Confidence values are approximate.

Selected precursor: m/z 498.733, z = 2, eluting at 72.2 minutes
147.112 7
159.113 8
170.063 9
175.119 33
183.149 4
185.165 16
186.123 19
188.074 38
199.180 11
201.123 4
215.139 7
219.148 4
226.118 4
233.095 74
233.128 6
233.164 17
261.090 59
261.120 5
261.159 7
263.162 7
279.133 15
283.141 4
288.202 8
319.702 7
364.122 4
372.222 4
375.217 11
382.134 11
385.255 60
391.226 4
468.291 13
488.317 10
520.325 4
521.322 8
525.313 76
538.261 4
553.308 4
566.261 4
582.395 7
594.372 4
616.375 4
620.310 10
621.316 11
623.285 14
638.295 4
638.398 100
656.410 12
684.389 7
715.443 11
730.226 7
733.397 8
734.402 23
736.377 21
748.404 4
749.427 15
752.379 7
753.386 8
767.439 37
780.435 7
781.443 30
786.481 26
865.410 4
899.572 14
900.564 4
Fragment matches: 175.119 = y1, 233.095 = a2, 261.090 = b2, 263.162 = y5-H3PO4 2+, 288.202 = y2, 319.702 = y6-H3PO4 2+, 385.255 = y3, 468.291 = y4-H3PO4, 525.313 = y5-H3PO4, 566.261 = y4, 623.285 = y5, 638.398 = y6-H3PO4, 736.377 = y6, 767.439 = y7-H3PO4, 865.410 = y7
Peptide candidates: {"MELGT(+79.97)PLR": 0.99}
Monoisotopic mass: 995.4511 Da; Explained intensity: 52%; Bond coverage: 7 of 7; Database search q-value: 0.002; Source protein: Serine/arginine repetitive matrix 2 (Srrm2, A0A8I6A2Y2); Protein's organism: Rattus norvegicus; Measured neutral mass: 995.451 Da; Order not fixed by the main ion series: none

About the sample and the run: Species sampled: Rattus norvegicus. Sample details: material: beta cell line (insulinoma cells); extract: anti-FLAG co-immunoprecipitate, on-bead tryptic digest. Proteolysis was carried out with trypsin. Fragmentation by HCD; spectra measured on Q Exactive.